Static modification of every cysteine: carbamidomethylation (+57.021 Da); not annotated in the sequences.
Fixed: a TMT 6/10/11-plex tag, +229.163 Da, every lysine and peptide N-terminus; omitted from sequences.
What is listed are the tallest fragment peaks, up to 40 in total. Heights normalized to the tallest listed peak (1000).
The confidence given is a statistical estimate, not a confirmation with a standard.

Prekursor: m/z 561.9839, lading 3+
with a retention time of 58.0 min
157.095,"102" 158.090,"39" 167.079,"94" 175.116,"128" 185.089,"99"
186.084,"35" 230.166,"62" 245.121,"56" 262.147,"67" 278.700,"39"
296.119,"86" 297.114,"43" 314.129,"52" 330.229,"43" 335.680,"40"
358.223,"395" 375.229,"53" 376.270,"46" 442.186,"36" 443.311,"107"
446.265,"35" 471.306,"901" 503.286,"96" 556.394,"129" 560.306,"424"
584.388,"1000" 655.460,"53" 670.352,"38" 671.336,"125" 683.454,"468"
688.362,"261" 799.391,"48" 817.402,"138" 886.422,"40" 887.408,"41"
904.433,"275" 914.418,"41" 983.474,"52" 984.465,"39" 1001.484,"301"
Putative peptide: QLIVPSEQGGALSR
Chance of being right: 99%
Chemical formula: C70[13C]4H127N20[15N]O23
Monoisotopic mass: 1682.9518 Da
Matched intensity: 97%
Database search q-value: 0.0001
Protein: AP-3 complex subunit beta-2 (Ap3b2, Q9JME5)
Protein positions: 584-597
Taxon: Mus musculus
Measured neutral mass: 1682.930 Da
Residues whose order the peaks leave open: none
Peak assignments: y1+ at 175.116 | y2+ at 262.147 | y3+ at 375.229 | y4+ at 446.265 | y5+ at 503.286 | y6+ at 560.306 | y7+ at 688.362 | y8+ at 817.402 | y9+ at 904.433 | y10+ at 1001.484 | b1+ at 358.223 | b2+ at 471.306 | b3+ at 584.388 | b4+ at 683.454 | y1-NH3+ at 158.090 | y2-NH3+ at 245.121 | y7-H2O+ at 670.352 | y7-NH3+ at 671.336 | y7-H2O++ at 335.680 | y8-H2O+ at 799.391 | y9-H2O+ at 886.422 | y9-NH3+ at 887.408 | y10-H2O+ at 983.474 | y10-NH3+ at 984.465 | a1+ at 330.229 | a2+ at 443.311 | a3+ at 556.394 | a4+ at 655.460 | int PS-CO at 157.095 | int PS-H2O at 167.079 | int PS at 185.089 | int QG at 186.084 | int PSE-H2O at 296.119 | int PSE at 314.129 | int PSEQ at 442.186 | cleaved tag at 230.166

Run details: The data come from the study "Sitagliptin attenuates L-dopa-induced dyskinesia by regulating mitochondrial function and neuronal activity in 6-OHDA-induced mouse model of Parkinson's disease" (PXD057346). Sampled organism(s): Mus musculus. Protein cleavage by trypsin. Measured on Orbitrap Exploris 240 (HCD).